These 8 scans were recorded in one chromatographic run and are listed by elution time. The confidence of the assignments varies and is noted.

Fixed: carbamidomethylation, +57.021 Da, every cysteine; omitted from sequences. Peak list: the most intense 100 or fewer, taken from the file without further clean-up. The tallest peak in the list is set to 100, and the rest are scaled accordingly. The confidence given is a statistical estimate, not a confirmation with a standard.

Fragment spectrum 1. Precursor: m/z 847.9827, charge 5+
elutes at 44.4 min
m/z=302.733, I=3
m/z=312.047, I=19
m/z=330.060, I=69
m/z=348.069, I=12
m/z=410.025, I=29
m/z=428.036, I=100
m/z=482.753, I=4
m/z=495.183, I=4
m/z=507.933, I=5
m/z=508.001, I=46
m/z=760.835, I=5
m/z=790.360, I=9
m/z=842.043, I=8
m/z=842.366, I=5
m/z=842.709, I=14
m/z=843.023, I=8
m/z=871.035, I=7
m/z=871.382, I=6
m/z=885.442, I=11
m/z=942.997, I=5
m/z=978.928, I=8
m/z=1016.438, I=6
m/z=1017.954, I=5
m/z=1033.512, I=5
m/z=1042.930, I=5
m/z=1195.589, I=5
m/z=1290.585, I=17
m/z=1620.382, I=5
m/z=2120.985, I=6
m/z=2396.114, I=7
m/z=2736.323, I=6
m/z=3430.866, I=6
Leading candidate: VLSDSHFVFYNNTTSPDGAVQHQGDNRTGEGDGDDEQVK [60%]
Neutral mass: 4234.877 Da
Identified fragments: 885.442 b8 | 790.360 y7 | 978.928 y18²⁺ | 842.043 y24³⁺ | 871.035 y25³⁺ | 1042.930 y19²⁺ | 1195.589 b10 | 1017.954 b19-H2O²⁺

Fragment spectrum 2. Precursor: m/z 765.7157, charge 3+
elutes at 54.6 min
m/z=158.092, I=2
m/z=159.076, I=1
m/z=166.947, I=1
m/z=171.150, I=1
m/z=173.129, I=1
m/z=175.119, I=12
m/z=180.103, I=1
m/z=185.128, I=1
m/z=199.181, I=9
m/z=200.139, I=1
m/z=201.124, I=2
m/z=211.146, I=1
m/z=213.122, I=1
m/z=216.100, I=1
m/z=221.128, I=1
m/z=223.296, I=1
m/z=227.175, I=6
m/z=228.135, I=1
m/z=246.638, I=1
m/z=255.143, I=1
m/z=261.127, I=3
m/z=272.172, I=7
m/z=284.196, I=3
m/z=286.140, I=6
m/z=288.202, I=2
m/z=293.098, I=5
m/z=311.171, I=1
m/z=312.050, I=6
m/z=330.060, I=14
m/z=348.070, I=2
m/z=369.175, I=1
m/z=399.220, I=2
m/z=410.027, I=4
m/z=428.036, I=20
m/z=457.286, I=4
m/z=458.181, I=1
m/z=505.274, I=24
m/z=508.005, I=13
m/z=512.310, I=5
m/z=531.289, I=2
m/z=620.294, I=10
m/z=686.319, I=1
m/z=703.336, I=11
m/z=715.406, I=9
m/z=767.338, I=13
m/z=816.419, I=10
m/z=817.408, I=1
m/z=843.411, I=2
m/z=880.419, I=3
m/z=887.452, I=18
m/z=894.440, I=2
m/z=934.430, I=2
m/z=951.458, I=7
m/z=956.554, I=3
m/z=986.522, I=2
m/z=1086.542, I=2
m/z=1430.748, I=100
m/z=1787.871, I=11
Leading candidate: IIGIDLGTTNSCVAIM(ox)DGTTAR [90%]
Modified residues: oxidation on M16 | Error: +0.3 ppm | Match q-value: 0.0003 | Neutral mass: 2294.125 Da | Stretches of unproven order: I4-D5, L6-V13, G18-A21
Identified fragments: 505.274 y5 | 767.338 y7 | 175.119 y1 | 703.336 y7-CH4SO | 620.294 y6 | 816.419 y8-CH4SO | 199.181 a2 | 951.458 y9 | 227.175 b2 | 286.140 int. GID | 512.310 b5 | 880.419 y8 | 284.196 b3 | 986.522 y10-CH4SO | 934.430 y9-NH3 | 158.092 y1-NH3

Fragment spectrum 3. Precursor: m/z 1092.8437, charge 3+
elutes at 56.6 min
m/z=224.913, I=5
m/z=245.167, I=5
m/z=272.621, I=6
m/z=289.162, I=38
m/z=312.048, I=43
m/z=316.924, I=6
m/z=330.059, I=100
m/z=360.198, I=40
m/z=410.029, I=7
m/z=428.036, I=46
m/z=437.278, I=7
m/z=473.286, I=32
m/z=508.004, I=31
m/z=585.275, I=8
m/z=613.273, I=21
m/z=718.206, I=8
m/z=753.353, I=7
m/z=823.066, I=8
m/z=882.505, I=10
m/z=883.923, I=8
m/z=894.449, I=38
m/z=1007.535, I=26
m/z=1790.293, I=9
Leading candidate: HAQEFPLAIWQTGSGTQSNM(ox)NM(ox)NEVLANR [60%]
Neutral mass: 3275.509 Da
Identified fragments: 360.198 y3 | 289.162 y2 | 894.449 b8 | 473.286 y4 | 1007.535 b9 | 613.273 b5 | 585.275 a5

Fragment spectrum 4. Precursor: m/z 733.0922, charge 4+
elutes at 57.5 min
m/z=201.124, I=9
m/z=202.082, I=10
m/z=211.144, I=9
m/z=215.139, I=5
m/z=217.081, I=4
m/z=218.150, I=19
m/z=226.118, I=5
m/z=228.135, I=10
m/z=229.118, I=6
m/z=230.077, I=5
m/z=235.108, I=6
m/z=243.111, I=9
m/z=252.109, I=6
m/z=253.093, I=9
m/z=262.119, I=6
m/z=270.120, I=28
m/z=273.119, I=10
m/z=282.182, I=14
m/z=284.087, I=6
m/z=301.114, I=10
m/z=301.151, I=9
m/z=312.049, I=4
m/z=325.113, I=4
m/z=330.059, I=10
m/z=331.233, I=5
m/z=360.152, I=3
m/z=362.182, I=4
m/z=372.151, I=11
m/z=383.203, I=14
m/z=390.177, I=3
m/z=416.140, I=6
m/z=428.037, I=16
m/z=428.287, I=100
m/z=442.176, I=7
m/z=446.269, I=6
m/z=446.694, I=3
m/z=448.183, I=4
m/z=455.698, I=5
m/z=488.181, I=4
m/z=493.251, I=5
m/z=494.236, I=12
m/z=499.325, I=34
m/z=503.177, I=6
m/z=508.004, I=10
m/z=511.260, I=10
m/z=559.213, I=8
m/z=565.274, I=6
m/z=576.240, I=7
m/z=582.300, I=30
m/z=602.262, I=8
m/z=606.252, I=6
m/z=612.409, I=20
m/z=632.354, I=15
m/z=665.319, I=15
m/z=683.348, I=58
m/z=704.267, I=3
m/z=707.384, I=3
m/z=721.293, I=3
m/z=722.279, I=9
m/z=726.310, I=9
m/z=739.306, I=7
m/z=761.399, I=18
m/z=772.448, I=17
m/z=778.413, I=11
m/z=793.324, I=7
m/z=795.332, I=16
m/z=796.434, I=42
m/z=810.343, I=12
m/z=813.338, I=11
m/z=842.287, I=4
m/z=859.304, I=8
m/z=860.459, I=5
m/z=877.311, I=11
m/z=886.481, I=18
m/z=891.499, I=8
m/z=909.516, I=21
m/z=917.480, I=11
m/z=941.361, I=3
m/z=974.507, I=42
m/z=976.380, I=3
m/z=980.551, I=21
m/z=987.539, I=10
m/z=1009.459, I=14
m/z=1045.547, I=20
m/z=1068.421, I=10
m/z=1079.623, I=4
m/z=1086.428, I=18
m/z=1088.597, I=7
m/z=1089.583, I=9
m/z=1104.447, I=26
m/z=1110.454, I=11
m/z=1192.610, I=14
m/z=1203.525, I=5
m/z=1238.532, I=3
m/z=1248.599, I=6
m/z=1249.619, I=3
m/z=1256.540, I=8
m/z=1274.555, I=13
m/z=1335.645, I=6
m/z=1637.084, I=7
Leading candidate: GANFDAYAGQDIVSNASCTTNCLAPLAK [99%]
Modified residues: only the fixed ones | Error: +0.5 ppm | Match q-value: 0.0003 | Neutral mass: 2928.340 Da | Stretches of unproven order: G1-N3, D5-A6, G9-D11, I12-A16, A27-K28
Identified fragments: 428.287 y4 | 499.325 y5 | 612.409 y6 | 218.150 y2 | 886.481 y8 | 772.448 y7 | 282.182 int. LAP | 810.343 b8 | 1110.454 b11 | 372.151 int. AGQD | 273.119 int. SNA | 301.114 int. GQD | 987.539 y9 | 243.111 b3 | 301.151 int. VSN | 722.279 b7-NH3 | 201.124 y2-NH3 | 559.213 b6-NH3 | 1088.597 y10 | 793.324 b8-NH3 | 739.306 b7 | 576.240 b6 | 1248.599 y11 | 1335.645 y12 | 331.233 y3 | 488.181 b5-NH3 | 362.182 a4 | 448.183 int. ANFD | 390.177 b4 | 360.152 int. SNAS | 721.293 b7-H2O

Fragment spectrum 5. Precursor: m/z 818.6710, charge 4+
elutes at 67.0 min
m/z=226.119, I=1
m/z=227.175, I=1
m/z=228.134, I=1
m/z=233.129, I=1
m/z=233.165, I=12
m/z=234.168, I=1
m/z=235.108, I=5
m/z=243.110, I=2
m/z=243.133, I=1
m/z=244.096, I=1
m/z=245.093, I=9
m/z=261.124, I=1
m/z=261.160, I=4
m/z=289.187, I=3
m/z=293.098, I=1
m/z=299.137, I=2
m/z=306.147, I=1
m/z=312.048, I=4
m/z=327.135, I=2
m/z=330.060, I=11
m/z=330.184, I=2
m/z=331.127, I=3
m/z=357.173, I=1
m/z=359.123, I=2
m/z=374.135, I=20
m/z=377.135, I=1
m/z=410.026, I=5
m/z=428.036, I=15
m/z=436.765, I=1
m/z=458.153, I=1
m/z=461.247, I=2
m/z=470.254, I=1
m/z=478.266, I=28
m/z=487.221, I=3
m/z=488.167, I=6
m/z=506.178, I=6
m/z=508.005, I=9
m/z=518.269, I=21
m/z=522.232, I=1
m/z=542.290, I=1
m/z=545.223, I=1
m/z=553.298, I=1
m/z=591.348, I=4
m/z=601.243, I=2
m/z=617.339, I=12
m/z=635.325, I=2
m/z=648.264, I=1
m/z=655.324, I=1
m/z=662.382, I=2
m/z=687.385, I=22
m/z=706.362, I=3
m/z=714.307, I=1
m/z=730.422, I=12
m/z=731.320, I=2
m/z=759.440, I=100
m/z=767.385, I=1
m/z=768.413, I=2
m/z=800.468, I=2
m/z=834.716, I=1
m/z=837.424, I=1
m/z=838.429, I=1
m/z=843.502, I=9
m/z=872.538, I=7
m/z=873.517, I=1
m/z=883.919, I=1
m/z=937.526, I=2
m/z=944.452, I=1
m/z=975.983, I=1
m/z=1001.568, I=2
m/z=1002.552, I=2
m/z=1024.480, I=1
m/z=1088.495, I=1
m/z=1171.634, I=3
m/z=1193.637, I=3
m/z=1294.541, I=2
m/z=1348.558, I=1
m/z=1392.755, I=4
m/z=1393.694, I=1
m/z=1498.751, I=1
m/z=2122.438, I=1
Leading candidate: LFSFAESAESHGYQVIIAGAGGAAHLPGMIAAK [60%]
Neutral mass: 3270.655 Da
Identified fragments: 687.385 y7 | 233.165 a2 | 261.160 b2 | 1193.637 y13 | 289.187 y3 | 937.526 y9 | 330.184 b3-H2O | 800.468 y8 | 883.919 b16²⁺ | 975.983 b18²⁺ | 234.168 a2+i

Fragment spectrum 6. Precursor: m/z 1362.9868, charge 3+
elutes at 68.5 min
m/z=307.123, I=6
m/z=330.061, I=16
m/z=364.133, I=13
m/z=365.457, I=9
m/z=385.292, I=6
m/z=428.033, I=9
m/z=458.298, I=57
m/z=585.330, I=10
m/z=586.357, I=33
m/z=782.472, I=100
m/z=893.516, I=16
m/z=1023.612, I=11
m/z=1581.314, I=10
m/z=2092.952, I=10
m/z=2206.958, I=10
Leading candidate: YSMPVPM(ox)MNIINGGEHADNNVDIQEFMIQPVGAPTLK [25%]; or YSMPVPMM(ox)NIINGGEHADNNVDIQEFMIQPVGAPTLK [25%]; or YSMPVPMMNIINGGEHADNNVDIQEFM(ox)IQPVGAPTLK [10%]
Neutral mass: 4085.939 Da
Identified fragments (first sequence): 782.472 y8 | 458.298 y4 | 586.357 y6 | 893.516 y9-NH3 | 364.133 b3-H2O | 1023.612 y10

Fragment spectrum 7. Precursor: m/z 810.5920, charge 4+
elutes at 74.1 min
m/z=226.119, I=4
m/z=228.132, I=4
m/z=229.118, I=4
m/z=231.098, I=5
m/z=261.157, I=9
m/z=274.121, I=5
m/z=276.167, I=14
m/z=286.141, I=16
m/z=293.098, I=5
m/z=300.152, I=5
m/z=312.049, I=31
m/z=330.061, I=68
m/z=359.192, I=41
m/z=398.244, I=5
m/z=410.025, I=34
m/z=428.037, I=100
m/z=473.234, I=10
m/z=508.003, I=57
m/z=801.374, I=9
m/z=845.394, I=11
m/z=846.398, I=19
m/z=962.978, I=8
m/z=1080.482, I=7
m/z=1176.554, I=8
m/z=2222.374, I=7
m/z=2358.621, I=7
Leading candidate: LDGLYECILCACCSTSCPSFWWNPDK [60%]
Neutral mass: 3238.339 Da
Identified fragments: 359.192 y3 | 286.141 b3 | 845.394 y6 | 473.234 y4 | 1176.554 y9 | 229.118 b2

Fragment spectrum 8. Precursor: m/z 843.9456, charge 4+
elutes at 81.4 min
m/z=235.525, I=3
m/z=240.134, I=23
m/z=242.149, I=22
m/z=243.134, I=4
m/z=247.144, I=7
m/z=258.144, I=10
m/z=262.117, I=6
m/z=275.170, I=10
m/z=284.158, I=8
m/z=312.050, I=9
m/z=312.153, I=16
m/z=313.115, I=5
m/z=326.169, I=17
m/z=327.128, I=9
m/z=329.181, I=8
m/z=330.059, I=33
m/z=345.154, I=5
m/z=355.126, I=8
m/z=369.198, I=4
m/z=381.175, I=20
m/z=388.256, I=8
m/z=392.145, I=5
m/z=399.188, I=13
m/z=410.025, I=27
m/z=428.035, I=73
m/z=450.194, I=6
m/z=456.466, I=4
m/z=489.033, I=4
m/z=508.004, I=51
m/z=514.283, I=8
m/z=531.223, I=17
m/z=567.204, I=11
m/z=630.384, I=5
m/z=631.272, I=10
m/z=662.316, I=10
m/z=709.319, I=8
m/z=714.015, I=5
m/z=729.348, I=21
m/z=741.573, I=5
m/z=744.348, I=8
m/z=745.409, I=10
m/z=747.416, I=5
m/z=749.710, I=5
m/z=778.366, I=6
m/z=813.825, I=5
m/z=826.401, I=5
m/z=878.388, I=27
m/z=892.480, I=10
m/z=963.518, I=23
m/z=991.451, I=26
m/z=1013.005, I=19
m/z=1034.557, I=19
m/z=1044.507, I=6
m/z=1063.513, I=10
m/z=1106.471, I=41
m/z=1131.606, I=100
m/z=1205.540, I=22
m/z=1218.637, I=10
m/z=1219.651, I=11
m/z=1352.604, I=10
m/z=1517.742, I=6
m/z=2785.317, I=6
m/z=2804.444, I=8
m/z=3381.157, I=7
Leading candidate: TDGGFAITDIALQSQIVLPDVSPAAFDEIIQK [90%]
Modified residues: none | Error: +1.0 ppm | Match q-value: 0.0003 | Neutral mass: 3371.753 Da | Stretches of unproven order: T1-I7, T8-D9, I10-V21, E28-I29, Q31-K32
Identified fragments: 1131.606 y10 | 878.388 b9 | 963.518 y8 | 240.134 int. PAA | 1034.557 y9 | 326.169 int. LPD | 531.223 b6-H2O | 399.188 int. PDVS | 258.144 y2-NH3 | 1218.637 y11 | 662.316 b7 | 892.480 y7 | 745.409 y6 | 275.170 y2 | 631.272 int. PAAFDE | 388.256 y3 | 329.181 int. LQS | 284.158 int. VSP | 1044.507 b11-H2O | 262.117 int. GGF | 630.384 y5 | 392.145 int. FDE | 313.115 b4-H2O

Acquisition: Proteolytic enzyme: trypsin.